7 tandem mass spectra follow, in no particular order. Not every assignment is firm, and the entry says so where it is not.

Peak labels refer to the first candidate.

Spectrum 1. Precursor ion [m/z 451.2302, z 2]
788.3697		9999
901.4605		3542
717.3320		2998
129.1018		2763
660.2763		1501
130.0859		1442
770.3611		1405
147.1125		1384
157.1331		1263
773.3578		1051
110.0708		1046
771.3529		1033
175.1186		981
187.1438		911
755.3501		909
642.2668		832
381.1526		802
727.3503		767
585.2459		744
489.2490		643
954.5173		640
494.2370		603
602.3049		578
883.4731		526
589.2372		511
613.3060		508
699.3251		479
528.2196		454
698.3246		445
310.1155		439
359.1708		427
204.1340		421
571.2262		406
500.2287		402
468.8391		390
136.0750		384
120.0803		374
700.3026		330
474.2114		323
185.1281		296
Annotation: 110.0708 = immonium H, 120.0803 = immonium F, 129.1018 = y(1)-H2O, 130.0859 = y(1)-NH3, 147.1125 = y(1), 157.1331 = a(2), 185.1281 = b(2), 204.1340 = y(2), 310.1155 = int. DH(+57.02), 359.1708 = y(6)++, 381.1526 = int. ADH(+57.02), 494.2370 = b(4), 528.2196 = int. ADH(+57.02)F, 602.3049 = y(5), 698.3246 = b(6), 699.3251 = y(6)-H2O, 700.3026 = y(6)-NH3, 717.3320 = y(6), 727.3503 = a(7), 755.3501 = b(7), 770.3611 = y(7)-H2O, 771.3529 = y(7)-NH3, 788.3697 = y(7)
Peptide: LADH(+57.02)FGGK
Confidence in the match: 75%

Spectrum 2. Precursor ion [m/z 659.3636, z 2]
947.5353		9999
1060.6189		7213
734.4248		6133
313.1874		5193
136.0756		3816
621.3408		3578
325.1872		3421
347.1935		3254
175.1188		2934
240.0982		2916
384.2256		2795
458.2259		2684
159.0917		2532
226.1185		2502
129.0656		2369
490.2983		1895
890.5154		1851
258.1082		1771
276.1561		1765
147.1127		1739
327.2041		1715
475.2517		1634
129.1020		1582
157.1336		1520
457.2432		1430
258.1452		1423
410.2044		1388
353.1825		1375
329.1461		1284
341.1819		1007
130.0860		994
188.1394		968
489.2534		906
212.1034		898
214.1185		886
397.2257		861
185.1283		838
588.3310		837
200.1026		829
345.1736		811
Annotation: 175.1188 = y(1), 214.1185 = int. GK(+27.99), 240.0982 = b(2)-H2O, 258.1082 = b(2), 327.2041 = int. LGK(+27.99), 353.1825 = b(3)-H2O, 410.2044 = b(4)-H2O, 490.2983 = y(4), 621.3408 = y(5), 734.4248 = y(6), 890.5154 = y(7), 947.5353 = y(8), 1060.6189 = y(9)
Peptide: EQLGK(+27.99)LMTTLR
Confidence in the match: 90%
Chemical formula: C56H100N16O18S

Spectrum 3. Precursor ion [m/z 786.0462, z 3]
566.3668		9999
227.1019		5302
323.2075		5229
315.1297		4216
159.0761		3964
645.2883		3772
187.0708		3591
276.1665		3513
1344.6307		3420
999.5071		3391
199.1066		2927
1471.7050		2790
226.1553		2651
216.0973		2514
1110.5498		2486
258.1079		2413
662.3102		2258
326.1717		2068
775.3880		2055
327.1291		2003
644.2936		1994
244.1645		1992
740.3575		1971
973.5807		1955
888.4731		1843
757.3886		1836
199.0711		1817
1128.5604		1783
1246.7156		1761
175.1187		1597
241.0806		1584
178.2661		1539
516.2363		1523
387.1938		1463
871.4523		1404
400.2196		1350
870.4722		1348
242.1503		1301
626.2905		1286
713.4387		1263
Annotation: no ion series assigned
Peptide: no peptide assigned

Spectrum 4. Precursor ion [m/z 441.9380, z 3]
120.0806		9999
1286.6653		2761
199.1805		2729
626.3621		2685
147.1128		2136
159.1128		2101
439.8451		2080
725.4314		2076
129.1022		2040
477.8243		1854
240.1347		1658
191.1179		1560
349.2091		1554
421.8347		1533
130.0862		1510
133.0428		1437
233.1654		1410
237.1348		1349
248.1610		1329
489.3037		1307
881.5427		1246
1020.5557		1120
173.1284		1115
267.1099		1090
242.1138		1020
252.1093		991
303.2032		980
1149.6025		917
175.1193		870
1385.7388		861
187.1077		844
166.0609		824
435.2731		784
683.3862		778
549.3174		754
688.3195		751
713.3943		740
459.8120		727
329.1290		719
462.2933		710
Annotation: 129.1022 = y(1)-H2O, 130.0862 = y(1)-NH3, 147.1128 = y(1), 199.1805 = a(2), 303.2032 = y(2), 489.3037 = y(4), 549.3174 = y(10)++, 626.3621 = y(5), 725.4314 = y(6)
Peptide: LLASTLVHSVK(+27.99)K
Confidence in the match: 90%
Chemical formula: C60H106N16O17

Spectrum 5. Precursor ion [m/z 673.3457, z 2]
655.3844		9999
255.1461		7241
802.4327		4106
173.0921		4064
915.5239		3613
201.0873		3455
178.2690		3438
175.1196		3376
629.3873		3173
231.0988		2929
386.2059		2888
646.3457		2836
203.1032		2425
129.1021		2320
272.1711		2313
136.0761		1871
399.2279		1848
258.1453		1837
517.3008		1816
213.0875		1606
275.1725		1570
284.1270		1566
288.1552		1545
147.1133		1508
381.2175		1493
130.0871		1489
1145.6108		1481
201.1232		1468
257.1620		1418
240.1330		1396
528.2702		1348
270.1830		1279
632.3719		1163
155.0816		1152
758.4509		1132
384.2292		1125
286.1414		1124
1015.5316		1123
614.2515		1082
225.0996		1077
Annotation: 129.1021 = y(1)-H2O, 130.0871 = y(1)-NH3, 147.1133 = y(1), 173.0921 = a(2), 201.0873 = b(2), 257.1620 = y(2)-H2O, 258.1453 = y(2)-NH3, 275.1725 = y(2), 284.1270 = b(3)-H2O, 381.2175 = int. ELK(+27.99)-H2O, 386.2059 = y(3)-H2O, 399.2279 = int. ELK(+27.99), 517.3008 = y(4), 528.2702 = int. ELK(+27.99)E, 646.3457 = y(5), 802.4327 = y(6), 915.5239 = y(7), 1145.6108 = y(9)
Peptide: AETELK(+27.99)ELEQK
Confidence in the match: 90%
Chemical formula: C57H96N14O23
Protein's organism: Mus musculus

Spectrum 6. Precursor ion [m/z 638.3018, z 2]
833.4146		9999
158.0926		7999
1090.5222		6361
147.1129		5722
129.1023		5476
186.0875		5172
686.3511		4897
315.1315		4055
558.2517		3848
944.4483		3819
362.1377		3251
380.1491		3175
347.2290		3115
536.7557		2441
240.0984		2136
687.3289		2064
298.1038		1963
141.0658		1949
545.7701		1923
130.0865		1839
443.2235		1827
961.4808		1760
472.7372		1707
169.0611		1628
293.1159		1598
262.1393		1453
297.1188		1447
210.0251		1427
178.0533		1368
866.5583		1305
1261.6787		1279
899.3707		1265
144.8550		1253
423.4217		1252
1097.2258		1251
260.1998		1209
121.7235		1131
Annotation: 129.1023 = y(1)-H2O, 130.0865 = y(1)-NH3, 147.1129 = y(1), 158.0926 = a(2), 169.0611 = b(2)-NH3, 186.0875 = b(2), 262.1393 = y(2), 297.1188 = b(3)-H2O, 298.1038 = b(3)-NH3, 315.1315 = b(3), 443.2235 = y(4)-H2O, 536.7557 = y(9)-H2O++, 545.7701 = y(9)++, 558.2517 = y(5), 686.3511 = y(6), 833.4146 = y(7), 944.4483 = y(8)-NH3, 961.4808 = y(8), 1090.5222 = y(9)
Peptide: NAEQFKD(-18.01)QADK
Confidence in the match: 60%
Other candidates: NAEQFKDQAD(-18.01)K (20%)

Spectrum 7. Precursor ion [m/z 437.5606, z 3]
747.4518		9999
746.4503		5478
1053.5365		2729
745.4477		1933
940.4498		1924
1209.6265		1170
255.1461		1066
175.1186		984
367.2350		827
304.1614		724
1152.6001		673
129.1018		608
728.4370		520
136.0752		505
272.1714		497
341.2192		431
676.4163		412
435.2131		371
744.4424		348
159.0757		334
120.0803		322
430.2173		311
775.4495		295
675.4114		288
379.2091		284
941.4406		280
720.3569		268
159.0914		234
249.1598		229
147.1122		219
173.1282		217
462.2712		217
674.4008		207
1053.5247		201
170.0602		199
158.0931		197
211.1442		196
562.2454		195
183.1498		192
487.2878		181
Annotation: 158.0931 = y(1)-NH3, 159.0757 = b(2), 175.1186 = y(1), 304.1614 = y(2), 341.2192 = int. GVLA, 379.2091 = int. LAH(+57.02), 435.2131 = y(6)++, 562.2454 = y(4), 940.4498 = y(7), 1053.5365 = y(8), 1152.6001 = y(9), 1209.6265 = y(10)
Peptide: TGVLAH(+57.02)LEEER
Confidence in the match: 70%

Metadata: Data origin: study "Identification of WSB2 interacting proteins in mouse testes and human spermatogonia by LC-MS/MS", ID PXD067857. The study covers Homo sapiens and Mus musculus. The proteins were cleaved with trypsin. The data come from Orbitrap Fusion Lumos. The peak lists were processed by MaxQuant, which moves fragments of known charge to their 1+ m/z.